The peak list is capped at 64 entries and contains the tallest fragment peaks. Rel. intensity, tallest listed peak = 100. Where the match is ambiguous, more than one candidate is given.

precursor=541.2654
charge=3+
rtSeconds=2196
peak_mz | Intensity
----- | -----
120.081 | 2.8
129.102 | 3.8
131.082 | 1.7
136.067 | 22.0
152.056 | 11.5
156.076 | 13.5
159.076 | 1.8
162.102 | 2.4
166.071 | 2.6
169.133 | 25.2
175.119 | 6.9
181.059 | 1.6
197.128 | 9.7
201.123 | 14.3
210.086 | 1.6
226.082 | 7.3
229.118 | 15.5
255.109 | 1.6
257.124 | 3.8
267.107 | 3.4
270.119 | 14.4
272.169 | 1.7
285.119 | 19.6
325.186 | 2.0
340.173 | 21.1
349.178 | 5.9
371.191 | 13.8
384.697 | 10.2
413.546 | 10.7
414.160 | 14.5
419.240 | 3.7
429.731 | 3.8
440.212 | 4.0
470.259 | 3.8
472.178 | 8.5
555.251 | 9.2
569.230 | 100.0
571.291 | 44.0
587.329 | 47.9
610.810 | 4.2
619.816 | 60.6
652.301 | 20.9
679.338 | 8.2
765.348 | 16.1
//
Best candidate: VQ[+0.9840]AAVGTSAAPVPSDNH - 98%
Modifications: deamidation on Q2; Calculated mass: 1620.7744 Da; Backbone bonds with an ion: 8 of 16; Source protein: Apolipoprotein E (APOE, P02649); Residues: 301-317
Assigned peaks: 569.230 y(5), 285.119 y(5) 2+, 765.348 y(7), 229.118 b(2), 414.160 internal PSDN, 270.119 y(2), 201.123 a(2), 371.191 b(4), 156.076 y(1), 472.178 y(4), 470.259 b(5)

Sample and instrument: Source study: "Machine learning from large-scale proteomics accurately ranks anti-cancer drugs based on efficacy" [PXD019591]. The sample under study is from Homo sapiens. The sample: material: cancer cell line. Digested with trypsin. The measurements were made on Q Exactive Plus.